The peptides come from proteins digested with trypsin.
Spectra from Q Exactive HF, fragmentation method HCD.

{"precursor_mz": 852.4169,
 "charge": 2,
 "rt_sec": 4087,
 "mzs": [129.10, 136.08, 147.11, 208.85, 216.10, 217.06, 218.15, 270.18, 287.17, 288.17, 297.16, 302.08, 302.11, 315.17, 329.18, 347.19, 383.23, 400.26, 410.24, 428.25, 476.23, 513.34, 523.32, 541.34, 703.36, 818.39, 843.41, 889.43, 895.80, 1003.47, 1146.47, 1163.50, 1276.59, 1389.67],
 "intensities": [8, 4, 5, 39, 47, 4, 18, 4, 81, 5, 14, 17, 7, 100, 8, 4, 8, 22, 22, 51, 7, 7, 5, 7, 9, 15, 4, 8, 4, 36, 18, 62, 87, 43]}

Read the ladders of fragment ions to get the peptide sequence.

With a charge of 2+, the precursor at m/z 852.4169 amounts to 1702.819 Da as a neutral molecule.

Take water plus a proton (19.018) as the start and read the y series from the C-terminus:
y1 147.11: +128.09 = K
y2 218.15: +71.04 = A
y3 347.19: +129.04 = E
y4 476.23: +129.04 = E
y6 703.36: +227.13 = possibly A + R, or L/I + N, or Q + V (order not shown)
y7 818.39: +115.03 = D
y8 889.43: +71.04 = A
y9 1003.47: +114.04 = N
y10 1163.50: +160.03 = C(+57.02)
y11 1276.59: +113.09 = L/I
y12 1389.67: +113.08 = L/I
What remains between the final y ion and the whole peptide (MH+)? 314.16 = possibly K + W, or Q + W (order not shown)

b ions in order from the N-terminus, measured from a proton (1.007):
b? 216.10: +215.09 = possibly N + T, or Q + S (order not shown)
b? 315.17: +99.07 = V
b? 428.25: +113.08 = L/I
b? 541.34: +113.09 = L/I

Sequence with mass gaps: (215.09 Da)VLLC[Carbamidomethyl]NAD(227.13 Da)EEAK. Mass does not tell L from I, so L stands for either.

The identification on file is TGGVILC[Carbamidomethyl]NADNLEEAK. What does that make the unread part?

The gap of 215.09 is TGG, calculated 215.091.
The gap of 227.13 is NL, calculated 227.127.
The whole peptide comes to 1702.820 Da, against 1702.819 measured.

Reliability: 0.99
Peak identities: 147.11 is y1; 218.15 is y2; 347.19 is y3; 476.23 is y4; 703.36 is y6; 818.39 is y7; 889.43 is y8; 1003.47 is y9; 1163.50 is y10; 1276.59 is y11; 1389.67 is y12; 216.10 is b3; 315.17 is b4; 428.25 is b5; 541.34 is b6; 129.10 is y1-H2O; 329.18 is y3-H2O; 1146.47 is y10-NH3; 297.16 is b4-H2O; 410.24 is b5-H2O; 523.32 is b6-H2O; 287.17 is a4; 400.26 is a5; 513.34 is a6; 843.41 is prec-H2O^2; 270.18 is int(GVI)